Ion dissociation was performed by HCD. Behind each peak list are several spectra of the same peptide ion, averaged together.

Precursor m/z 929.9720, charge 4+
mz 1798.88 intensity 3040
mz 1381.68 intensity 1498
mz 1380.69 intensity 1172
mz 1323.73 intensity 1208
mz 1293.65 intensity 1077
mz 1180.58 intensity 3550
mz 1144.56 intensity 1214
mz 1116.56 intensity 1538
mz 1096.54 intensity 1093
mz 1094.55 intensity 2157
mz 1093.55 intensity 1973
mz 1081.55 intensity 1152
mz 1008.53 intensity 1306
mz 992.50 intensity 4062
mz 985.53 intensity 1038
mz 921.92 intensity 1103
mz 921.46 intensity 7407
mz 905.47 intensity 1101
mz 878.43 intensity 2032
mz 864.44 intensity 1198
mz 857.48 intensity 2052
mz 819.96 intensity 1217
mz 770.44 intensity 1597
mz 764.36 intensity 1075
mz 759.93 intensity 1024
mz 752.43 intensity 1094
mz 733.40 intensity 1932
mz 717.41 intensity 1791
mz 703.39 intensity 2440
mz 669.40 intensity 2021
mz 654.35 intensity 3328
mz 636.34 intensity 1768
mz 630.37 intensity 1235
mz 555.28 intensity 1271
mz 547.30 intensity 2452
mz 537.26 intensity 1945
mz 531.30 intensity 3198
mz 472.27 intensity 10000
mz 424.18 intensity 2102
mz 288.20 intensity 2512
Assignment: ESGPALVKPTQTLTLTC(cam)TFSGFSLSTAGM(ox)SVGWIR (confidence 85%)
Mods: carbamidomethylation on C17 and oxidation on M29; Chemical formula: C164H262N42O52S2; Bond coverage: 13 of 34
Assignments: y8 at 921.46 | y9 at 992.50 | y11 at 1180.58 | b7 at 654.35 | y4 at 531.30 | y2 at 288.20 | b14-H2O++ at 703.39 | y10 13C at 1094.55 | b5-H2O at 424.18 | y10 at 1093.55 | b6-H2O at 537.26 | y6 at 717.41 | b7-H2O at 636.34 | y13 13C at 1381.68 | b6 at 555.28 | y5 at 630.37 | y7 at 864.44 | y13 at 1380.69 | y12 at 1293.65 | b15-H2O++ at 759.93